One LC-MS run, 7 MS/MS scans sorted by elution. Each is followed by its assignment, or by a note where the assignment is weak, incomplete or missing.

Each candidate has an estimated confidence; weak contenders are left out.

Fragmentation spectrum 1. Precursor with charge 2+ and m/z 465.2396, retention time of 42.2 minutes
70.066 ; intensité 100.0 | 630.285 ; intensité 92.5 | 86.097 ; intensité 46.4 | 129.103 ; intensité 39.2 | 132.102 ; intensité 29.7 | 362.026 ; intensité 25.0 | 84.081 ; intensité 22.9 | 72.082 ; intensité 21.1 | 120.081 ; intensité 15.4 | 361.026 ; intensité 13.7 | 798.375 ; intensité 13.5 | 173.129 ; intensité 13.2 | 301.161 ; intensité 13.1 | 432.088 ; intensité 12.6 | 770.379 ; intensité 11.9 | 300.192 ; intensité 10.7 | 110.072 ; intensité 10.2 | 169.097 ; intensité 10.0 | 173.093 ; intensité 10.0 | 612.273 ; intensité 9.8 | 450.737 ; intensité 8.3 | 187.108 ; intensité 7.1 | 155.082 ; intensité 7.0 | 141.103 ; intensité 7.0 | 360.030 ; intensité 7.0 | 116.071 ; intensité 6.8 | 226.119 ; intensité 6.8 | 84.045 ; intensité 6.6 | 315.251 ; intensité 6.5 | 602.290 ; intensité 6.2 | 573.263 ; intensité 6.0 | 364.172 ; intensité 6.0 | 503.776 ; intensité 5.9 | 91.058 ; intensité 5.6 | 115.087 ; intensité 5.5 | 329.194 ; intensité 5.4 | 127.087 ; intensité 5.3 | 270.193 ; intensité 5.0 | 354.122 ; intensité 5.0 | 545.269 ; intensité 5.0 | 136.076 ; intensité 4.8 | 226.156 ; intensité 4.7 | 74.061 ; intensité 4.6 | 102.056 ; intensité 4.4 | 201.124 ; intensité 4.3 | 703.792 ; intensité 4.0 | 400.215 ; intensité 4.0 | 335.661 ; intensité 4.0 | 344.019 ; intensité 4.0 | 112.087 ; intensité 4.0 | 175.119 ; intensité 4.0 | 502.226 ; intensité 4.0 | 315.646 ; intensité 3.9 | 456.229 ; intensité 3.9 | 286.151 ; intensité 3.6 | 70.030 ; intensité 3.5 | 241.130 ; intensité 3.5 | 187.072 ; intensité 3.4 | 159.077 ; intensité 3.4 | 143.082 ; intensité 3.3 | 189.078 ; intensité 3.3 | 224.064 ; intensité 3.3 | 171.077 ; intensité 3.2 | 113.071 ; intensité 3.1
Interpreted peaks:
y(1) +L	132.102
y(3) +PA	300.192
b(2) +TA	173.093
b(5) +SQN	502.226
b(7) +GA	630.285
b(9) +PA	798.375
b(2)-H2O	155.082
b(7)-H2O	612.273
a(1)	74.061
a(7)	602.290
a(9)	770.379
p-H2O^2	456.229
internal AP-CO	141.103
internal AS	159.077
internal AP	169.097
internal GAP	226.119
imm P	70.066
imm Q-NH3	84.045
imm L/I	86.097
Putative peptide: TASQNGAPAL, probability 0.70; something unlisted, probability 0.30

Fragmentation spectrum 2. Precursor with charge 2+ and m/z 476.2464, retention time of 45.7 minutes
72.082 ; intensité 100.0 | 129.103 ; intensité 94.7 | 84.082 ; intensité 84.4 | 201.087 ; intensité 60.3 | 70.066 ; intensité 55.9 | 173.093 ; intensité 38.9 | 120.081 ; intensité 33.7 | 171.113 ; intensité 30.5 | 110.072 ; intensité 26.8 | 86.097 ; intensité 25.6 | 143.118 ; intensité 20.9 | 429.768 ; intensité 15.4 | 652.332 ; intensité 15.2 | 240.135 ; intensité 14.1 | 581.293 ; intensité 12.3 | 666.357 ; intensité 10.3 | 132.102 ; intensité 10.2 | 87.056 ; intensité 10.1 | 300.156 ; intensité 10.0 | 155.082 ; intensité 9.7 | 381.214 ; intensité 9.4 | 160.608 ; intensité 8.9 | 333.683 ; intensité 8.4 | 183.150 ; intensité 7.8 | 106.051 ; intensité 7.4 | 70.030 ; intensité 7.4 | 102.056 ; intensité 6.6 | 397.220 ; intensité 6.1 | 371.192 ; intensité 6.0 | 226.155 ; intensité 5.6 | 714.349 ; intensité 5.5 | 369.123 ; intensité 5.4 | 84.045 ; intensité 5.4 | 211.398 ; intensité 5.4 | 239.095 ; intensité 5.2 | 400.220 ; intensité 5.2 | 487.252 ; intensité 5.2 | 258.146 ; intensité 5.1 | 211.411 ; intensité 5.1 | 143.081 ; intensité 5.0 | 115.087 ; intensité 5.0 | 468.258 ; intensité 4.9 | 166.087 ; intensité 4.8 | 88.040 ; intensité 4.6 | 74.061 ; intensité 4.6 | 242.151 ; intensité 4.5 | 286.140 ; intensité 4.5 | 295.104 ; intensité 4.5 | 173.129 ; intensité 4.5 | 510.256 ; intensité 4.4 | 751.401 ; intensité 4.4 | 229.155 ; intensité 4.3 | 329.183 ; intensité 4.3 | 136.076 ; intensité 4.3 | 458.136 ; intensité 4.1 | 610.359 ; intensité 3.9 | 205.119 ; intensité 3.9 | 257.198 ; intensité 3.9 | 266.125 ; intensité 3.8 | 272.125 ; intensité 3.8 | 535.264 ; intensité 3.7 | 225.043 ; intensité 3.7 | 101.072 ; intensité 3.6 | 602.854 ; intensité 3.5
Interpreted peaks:
y(1) +F	166.087
y(3) +KS	381.214
y(4) +E	510.256
y(5) +A	581.293
y(6) +A	652.332
y(7) +V	751.401
b(2) +AE	201.087
b(3) +V	300.156
b(4) +A	371.192
a(2)	173.093
internal VAA	242.151
internal AAE	272.125
internal AEK	329.183
internal AAEK	400.220
imm V	72.082
imm E-H2O	84.045
imm K-NH3	84.082
imm E	102.056
imm F	120.081
Putative peptide: AEVAAEKSF, probability 0.90

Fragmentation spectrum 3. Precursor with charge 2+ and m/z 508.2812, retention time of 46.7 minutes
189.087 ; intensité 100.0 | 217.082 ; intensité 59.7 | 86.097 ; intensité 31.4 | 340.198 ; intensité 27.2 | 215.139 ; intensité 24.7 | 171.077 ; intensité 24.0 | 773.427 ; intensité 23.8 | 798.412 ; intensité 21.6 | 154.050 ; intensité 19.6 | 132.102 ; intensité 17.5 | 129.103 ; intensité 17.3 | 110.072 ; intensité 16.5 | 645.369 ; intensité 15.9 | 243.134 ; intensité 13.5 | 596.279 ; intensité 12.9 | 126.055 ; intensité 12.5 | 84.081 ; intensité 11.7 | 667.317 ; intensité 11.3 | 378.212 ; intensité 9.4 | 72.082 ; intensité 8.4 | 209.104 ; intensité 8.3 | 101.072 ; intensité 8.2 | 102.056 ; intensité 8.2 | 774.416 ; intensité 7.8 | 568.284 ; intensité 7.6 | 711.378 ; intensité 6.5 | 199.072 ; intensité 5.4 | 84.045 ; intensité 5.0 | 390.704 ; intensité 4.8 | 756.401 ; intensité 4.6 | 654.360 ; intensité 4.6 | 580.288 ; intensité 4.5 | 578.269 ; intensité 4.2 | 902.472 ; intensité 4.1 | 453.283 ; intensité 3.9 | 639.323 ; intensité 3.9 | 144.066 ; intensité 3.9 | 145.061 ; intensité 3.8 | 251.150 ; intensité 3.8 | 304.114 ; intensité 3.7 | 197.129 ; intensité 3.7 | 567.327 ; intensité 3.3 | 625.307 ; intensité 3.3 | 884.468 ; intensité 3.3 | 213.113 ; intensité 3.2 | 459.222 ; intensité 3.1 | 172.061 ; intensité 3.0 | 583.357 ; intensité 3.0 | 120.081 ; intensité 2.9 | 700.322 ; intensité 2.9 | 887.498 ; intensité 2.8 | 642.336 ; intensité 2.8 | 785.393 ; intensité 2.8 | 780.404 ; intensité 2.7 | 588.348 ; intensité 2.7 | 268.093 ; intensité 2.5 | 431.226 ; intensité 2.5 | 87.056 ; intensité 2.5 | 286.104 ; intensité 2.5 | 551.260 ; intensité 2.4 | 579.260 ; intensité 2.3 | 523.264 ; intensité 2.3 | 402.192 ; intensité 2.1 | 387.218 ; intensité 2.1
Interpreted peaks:
y(1) +L	132.102
y(6)	588.348
y(7) +G	645.369
y(8) +Q	773.427
y(8)^2	387.218
y(9) +E	902.472
b(2) +LE	243.134
b(8)	785.393
b(9) +V	884.468
y(8)-NH3	756.401
y(8)-H2O^2	378.212
a(2)	215.139
imm V	72.082
imm E-H2O	84.045
imm L/I	86.097
imm Q	101.072
imm E	102.056
Putative peptide: LEQGGRGSVL, probability 0.98

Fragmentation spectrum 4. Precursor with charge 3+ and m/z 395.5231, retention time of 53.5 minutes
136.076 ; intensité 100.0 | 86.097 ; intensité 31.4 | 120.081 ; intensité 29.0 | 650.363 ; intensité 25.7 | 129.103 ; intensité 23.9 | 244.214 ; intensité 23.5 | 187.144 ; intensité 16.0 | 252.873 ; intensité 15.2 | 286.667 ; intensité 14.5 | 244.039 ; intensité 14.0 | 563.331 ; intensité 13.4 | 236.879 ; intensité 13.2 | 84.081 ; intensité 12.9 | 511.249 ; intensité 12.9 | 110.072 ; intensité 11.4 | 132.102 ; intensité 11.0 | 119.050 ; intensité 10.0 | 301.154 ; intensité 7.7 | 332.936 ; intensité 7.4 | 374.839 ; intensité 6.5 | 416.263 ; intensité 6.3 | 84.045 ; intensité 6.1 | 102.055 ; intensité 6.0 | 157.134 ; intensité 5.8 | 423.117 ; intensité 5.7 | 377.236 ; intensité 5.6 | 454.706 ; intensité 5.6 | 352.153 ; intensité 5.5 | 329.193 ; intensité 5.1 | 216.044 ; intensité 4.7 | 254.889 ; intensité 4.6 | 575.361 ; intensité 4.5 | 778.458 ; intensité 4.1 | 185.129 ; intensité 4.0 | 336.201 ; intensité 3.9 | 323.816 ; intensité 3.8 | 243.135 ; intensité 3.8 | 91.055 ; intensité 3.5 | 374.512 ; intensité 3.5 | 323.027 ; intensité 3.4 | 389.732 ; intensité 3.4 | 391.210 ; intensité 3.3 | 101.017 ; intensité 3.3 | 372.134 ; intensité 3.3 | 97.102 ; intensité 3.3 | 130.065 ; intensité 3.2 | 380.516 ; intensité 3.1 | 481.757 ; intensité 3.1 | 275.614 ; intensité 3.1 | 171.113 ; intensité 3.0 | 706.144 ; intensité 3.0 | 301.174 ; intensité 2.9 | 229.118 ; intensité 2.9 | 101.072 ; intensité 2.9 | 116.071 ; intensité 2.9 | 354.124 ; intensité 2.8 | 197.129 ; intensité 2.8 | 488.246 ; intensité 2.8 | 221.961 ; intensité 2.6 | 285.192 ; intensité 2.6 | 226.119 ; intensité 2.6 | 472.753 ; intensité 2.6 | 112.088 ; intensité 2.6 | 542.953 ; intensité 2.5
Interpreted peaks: no ion series assigned
Putative peptide: not identified

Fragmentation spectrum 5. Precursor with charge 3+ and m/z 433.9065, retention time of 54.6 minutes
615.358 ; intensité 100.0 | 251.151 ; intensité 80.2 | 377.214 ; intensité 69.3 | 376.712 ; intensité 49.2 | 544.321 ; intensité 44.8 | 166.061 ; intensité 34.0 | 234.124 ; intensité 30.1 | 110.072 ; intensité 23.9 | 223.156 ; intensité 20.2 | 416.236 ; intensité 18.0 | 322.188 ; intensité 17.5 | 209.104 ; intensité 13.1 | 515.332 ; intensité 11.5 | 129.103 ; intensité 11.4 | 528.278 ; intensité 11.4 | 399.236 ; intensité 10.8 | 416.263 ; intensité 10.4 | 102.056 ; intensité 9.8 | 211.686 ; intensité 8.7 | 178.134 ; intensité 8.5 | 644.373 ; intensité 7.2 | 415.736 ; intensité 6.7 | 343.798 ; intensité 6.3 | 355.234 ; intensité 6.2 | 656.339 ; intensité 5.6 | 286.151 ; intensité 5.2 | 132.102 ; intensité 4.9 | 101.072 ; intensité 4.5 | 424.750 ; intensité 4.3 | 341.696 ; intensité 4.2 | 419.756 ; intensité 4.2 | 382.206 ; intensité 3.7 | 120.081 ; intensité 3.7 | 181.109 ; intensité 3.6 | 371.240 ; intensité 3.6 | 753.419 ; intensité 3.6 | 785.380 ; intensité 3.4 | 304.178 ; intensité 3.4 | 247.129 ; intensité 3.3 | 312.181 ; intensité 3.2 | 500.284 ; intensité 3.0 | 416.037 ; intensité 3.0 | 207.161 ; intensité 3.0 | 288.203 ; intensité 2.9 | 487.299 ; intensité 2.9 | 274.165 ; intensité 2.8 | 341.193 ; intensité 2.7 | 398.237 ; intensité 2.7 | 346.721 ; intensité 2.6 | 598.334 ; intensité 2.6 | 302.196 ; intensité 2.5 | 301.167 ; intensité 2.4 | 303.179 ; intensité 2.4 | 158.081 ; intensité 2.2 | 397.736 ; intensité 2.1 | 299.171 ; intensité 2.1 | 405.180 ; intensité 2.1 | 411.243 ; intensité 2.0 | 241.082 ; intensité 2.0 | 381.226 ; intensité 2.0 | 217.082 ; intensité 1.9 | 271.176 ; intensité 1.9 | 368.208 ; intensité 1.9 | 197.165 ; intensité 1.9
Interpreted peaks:
y(1) +L	132.102
y(2) +R	288.203
y(3) +Q	416.263
y(4) +V	515.332
y(5) +E	644.373
b(2) +RE	286.151
b(3) +L	399.236
b(4) +E	528.278
b(5) +Q	656.339
b(6) +E	785.380
y(2)-NH3	271.176
b(3)-H2O	381.226
b(3)-NH3	382.206
a(3)	371.240
a(4)	500.284
imm Q	101.072
imm E	102.056
Putative peptide: RELEQEVQRL, probability 0.90

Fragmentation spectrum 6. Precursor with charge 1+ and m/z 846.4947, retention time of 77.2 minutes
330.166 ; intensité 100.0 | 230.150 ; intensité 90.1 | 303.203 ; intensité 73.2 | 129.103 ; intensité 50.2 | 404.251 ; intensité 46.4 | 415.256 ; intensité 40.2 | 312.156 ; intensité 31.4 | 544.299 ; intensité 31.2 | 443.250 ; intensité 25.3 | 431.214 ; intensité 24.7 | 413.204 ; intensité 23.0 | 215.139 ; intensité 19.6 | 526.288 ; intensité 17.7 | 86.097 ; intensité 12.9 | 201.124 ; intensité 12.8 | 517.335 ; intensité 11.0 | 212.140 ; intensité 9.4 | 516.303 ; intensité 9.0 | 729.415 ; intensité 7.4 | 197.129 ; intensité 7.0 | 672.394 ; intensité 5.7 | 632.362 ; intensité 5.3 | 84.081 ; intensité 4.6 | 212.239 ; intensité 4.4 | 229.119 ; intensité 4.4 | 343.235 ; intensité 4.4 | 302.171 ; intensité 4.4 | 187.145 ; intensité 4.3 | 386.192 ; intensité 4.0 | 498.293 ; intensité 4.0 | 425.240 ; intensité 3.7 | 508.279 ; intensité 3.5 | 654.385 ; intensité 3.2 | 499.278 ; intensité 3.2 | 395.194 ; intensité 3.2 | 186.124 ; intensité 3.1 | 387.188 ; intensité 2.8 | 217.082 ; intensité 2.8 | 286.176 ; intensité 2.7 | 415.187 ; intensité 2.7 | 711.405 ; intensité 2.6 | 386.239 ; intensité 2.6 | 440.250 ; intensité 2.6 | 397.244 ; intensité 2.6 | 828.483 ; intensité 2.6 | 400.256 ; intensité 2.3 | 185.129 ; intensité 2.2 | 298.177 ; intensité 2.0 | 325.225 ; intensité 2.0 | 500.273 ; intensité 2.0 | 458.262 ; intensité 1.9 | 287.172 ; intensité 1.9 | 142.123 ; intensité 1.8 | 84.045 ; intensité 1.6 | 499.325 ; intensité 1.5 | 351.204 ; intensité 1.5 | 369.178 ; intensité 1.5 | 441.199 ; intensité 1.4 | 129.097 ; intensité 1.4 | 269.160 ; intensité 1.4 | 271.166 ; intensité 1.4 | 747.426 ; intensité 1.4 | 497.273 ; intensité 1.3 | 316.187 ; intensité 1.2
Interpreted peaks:
y(3) +KGV	303.203
y(4) +T	404.251
y(5) +I	517.335
y(6) +D	632.362
b(2) +LT	215.139
b(3) +D	330.166
b(4) +I	443.250
b(5) +T	544.299
b(6) +K	672.394
b(7) +G	729.415
y(4)-H2O	386.239
y(5)-H2O	499.325
b(4)-H2O	425.240
b(5)-H2O	526.288
b(6)-H2O	654.385
b(7)-H2O	711.405
a(2)	187.145
a(3)	302.171
a(4)	415.256
a(5)	516.303
p-H2O	828.483
internal KG	186.124
internal DI-CO	201.124
internal TK-H2O	212.140
internal TD	217.082
internal DI	229.119
internal TK	230.150
internal TKG-H2O	269.160
internal TKG	287.172
internal ITK-H2O	325.225
internal ITK	343.235
internal ITKG	400.256
internal TDIT	431.214
internal DITK	458.262
imm K-NH3	84.081
imm L/I	86.097
Putative peptide: LTDITKGV, probability 0.98

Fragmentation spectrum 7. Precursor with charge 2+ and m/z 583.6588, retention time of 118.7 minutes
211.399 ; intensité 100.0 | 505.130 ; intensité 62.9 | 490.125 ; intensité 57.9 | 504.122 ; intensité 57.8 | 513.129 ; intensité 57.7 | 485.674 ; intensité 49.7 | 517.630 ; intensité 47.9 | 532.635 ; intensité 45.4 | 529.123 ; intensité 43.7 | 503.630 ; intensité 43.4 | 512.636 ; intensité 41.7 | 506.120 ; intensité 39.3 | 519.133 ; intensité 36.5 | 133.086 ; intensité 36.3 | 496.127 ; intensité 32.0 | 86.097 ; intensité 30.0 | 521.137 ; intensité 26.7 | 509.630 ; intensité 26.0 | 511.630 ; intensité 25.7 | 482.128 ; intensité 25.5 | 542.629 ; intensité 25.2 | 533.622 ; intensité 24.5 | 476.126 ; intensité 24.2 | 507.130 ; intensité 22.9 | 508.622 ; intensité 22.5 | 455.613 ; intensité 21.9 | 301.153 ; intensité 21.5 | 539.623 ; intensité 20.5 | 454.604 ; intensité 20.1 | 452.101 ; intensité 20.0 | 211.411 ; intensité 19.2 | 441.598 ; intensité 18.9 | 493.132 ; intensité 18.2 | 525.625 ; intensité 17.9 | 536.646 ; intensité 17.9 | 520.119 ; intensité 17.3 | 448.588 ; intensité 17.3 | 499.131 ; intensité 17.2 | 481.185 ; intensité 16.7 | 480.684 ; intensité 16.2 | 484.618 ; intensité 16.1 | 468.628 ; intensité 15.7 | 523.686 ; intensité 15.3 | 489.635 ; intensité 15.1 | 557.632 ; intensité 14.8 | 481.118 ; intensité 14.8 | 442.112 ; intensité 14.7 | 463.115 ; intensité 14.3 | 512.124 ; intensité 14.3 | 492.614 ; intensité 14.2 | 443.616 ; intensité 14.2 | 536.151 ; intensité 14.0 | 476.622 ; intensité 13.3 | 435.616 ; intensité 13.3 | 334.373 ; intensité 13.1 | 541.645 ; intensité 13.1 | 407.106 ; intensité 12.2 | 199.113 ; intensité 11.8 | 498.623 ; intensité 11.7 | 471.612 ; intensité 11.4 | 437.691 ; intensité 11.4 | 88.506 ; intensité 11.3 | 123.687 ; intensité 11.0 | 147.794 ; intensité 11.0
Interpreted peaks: no ion series assigned
Putative peptide: unknown

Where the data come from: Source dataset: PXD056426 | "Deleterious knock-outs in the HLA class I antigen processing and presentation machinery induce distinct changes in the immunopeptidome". Material from Homo sapiens was analysed. The study examines how knocking out single genes of the HLA class I antigen processing and presentation machinery (B2M, TAP1, TAP2, TAPBP, IRF2, PDIA3, ERAP1, GANAB, SPPL3, CANX, CALR) in isogenic HAP1 cells changes the presented immunopeptidome compared with wild type cells. Three biological replicates per clone were immunoprecipitated for HLA-I peptides and measured by DDA and DIA, alongside shotgun proteomics. Conditions of this sample: strain: HAP1; material: cultured cells; extract: HLA class I immunopeptides (W6/32 immunoprecipitation). No protease digestion was performed before the peptides were measured. Fragmentation by HCD; spectra measured on Q Exactive HF.